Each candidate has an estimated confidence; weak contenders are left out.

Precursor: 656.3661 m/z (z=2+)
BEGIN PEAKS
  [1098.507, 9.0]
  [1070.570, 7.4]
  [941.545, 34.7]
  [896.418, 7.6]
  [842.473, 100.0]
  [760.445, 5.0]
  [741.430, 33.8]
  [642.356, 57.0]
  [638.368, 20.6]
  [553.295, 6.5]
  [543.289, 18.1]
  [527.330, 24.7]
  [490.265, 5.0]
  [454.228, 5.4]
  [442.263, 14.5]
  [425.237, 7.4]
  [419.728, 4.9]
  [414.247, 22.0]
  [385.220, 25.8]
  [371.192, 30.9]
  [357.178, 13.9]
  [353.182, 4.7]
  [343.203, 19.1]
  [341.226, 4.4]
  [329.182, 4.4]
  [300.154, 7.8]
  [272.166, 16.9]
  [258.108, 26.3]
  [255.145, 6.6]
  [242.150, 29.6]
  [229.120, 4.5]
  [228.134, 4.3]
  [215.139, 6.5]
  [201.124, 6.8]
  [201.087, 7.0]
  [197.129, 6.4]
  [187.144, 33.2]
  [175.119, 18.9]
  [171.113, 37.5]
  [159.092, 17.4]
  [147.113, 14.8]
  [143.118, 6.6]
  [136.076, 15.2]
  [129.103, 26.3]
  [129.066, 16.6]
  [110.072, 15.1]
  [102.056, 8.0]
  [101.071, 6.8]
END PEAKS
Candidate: LGAEVTVVEAAPR
Match probability: 99%
Modifications: none; Formula: C57H98N16O19; Monoisotopic mass: 1310.7194 Da; Error: -1.3 ppm; Protein's organism: Paracoccus denitrificans; Neutral mass: 1310.718 Da
Fragment matches:
int(GA-CO)	101.071
imm. E	102.056
int(GA)	129.066
a2	143.118
b2	171.113
y1	175.119
int(AE)	201.087
int(VT)	201.124
int(EV)	229.120
b3	242.150
y2-NH3	255.145
int(GAE)	258.108
y2	272.166
int(AEV)	300.154
y3	343.203
b4-H2O	353.182
int(GAEV)	357.178
b4	371.192
y4	414.247
y5	543.289
b6-H2O	553.295
y6	642.356
y7	741.430
y8	842.473
y9	941.545
y10	1070.570

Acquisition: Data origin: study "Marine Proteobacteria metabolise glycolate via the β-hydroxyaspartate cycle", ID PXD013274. Organism of origin: Paracoccus denitrificans PD1222. Recorded for this sample: strain: PD1222; material: cells; time: mid-exponential phase; extract: SDS lysate, tryptic peptides (SP3). The protease used was trypsin. Run on Q Exactive.